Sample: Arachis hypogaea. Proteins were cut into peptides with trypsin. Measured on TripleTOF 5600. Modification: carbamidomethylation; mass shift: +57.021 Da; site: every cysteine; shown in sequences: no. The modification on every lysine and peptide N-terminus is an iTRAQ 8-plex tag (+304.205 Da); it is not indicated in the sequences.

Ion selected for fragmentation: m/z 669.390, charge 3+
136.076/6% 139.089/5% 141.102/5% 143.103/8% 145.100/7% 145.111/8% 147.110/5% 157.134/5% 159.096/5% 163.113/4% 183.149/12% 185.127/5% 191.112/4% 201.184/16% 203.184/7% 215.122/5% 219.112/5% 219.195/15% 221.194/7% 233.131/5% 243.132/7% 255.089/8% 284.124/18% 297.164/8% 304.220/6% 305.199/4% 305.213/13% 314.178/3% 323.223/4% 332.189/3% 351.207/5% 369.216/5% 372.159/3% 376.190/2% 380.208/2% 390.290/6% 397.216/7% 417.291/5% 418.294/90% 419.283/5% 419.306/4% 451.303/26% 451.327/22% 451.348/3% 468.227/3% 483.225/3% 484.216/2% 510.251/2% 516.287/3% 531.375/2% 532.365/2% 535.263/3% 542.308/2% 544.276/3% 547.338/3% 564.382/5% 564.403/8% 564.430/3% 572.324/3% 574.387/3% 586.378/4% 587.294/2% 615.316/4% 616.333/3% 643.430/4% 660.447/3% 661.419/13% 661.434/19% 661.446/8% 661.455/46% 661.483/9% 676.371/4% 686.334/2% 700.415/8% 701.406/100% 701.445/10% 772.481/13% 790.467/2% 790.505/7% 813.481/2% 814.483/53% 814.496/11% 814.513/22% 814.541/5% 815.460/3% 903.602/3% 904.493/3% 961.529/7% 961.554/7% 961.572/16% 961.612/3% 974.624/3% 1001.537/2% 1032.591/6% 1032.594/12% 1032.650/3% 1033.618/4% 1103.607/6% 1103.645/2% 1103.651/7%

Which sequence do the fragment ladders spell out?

The neutral mass calculated from the precursor m/z 669.390 and charge 3+ is 2005.148 Da.

We read the y series from the C-terminus, starting from water plus a proton (19.018):
y1 451.327: +432.309 = K(+304.21)
y2 564.403: +113.076 = L/I
y3 661.455: +97.052 = P
y4 790.505: +129.050 = E
y5 903.602: +113.097 = L/I
y6 974.624: +71.022 = A
Interval from the last y ion to the full peptide (MH+): 1031.53 = residues left unassigned

The b-ion series, read from the N-terminus, with a start of 1.007 (one proton):
b1 418.294: +417.287 = L/I with the terminal +304.21
b3 586.378: +168.084 = a gap, perhaps A + P
b4 701.406: +115.028 = D
b5 814.496: +113.090 = L/I
b6 961.572: +147.076 = F
b7 1032.594: +71.022 = A
b8 1103.645: +71.051 = A

The steps fix L(168.084 Da)DLFAALEPLK, where a mass stands for residues that they leave open. Any L could be I.

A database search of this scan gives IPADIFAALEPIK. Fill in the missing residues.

168.084 Da is PA, whose residues add up to 168.090.
Whole peptide: calculated 2005.207 Da, measured 2005.148.

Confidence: 99%
Fragment matches: {"451.33": "y1 +K", "564.40": "y2 +I", "661.46": "y3 +P", "790.51": "y4 +E", "903.60": "y5 +L", "974.62": "y6 +A", "418.29": "b1 +I", "586.38": "b3 +PA", "701.41": "b4 +D", "814.50": "b5 +I", "961.57": "b6 +F", "1032.59": "b7 +A", "1103.65": "b8 +A", "772.48": "y4-H2O", "390.29": "a1", "284.12": "internal-PAD", "376.19": "internal-DIF", "544.28": "internal-PADIF", "615.32": "internal-PADIFA", "305.21": "intact tag"}